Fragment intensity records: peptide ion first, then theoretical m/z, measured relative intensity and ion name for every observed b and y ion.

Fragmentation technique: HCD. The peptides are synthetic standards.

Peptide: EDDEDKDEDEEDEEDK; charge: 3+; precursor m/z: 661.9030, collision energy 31
(147.113, 21.7) y1
(245.077, 50.2) b2
(262.140, 49.5) y2
(360.104, 19.3) b3
(391.182, 14.6) y3
(489.146, 3.6) b4
(504.686, 4.0) y8++
(520.225, 54.5) y4
(546.186, 4.6) b9++
(604.173, 3.5) b5
(635.252, 63.2) y5
(690.768, 24.3) y11++
(732.268, 15.6) b6
(748.281, 26.9) y12++
(764.294, 100.0) y6
(870.316, 7.9) y14++
(893.337, 6.8) y7
(927.830, 6.6) y15++
(976.338, 11.8) b8
(1008.364, 38.6) y8
(1252.434, 5.7) y10

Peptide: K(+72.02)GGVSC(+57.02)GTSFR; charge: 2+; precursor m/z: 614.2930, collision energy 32
(175.119, 100.0) y1
(258.145, 33.5) b2
(315.166, 59.4) b3
(322.187, 6.2) y2
(364.163, 1.3) y6++
(407.679, 4.3) y7++
(409.219, 12.4) y3
(414.235, 8.6) b4
(501.267, 51.4) b5
(567.289, 11.8) y5
(661.297, 8.4) b6
(814.351, 3.6) y7
(970.441, 15.1) y9
(1027.463, 12.2) y10

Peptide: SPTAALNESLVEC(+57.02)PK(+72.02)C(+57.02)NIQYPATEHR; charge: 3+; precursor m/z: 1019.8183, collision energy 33
(175.119, 56.0) y1
(185.092, 11.5) b2
(312.178, 19.2) y2
(357.177, 19.7) b4
(428.214, 19.4) b5
(541.298, 14.6) b6
(710.358, 100.0) y6
(873.421, 45.6) y7
(1001.480, 27.1) y8
(1114.564, 17.7) y9
(1228.607, 17.2) y10

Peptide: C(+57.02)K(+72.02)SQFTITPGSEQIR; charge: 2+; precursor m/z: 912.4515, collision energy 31
(175.119, 13.3) y1
(288.203, 2.3) y2
(361.154, 0.3) b2
(416.262, 6.0) y3
(444.233, 0.5) y8++
(545.304, 3.0) y4
(551.299, 0.5) y10++
(689.358, 5.8) y6
(786.410, 100.0) y7
(824.361, 0.1) b6
(887.458, 63.5) y8
(1000.542, 24.8) y9
(1038.492, 0.1) b8
(1101.590, 45.0) y10
(1248.658, 28.1) y11
(1376.717, 9.1) y12
(1463.749, 25.4) y13

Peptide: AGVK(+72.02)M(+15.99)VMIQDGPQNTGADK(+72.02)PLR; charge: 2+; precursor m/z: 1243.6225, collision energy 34
(175.119, 65.5) y1
(228.134, 18.7) b3
(385.256, 68.2) y3
(428.250, 18.6) b4
(575.286, 24.3) b5
(585.372, 100.0) y4
(828.457, 17.9) y7
(929.505, 16.9) y8
(1268.659, 16.7) y11
(1325.681, 89.8) y12
(1440.708, 36.6) y13
(1568.766, 25.2) y14
(1681.850, 20.1) y15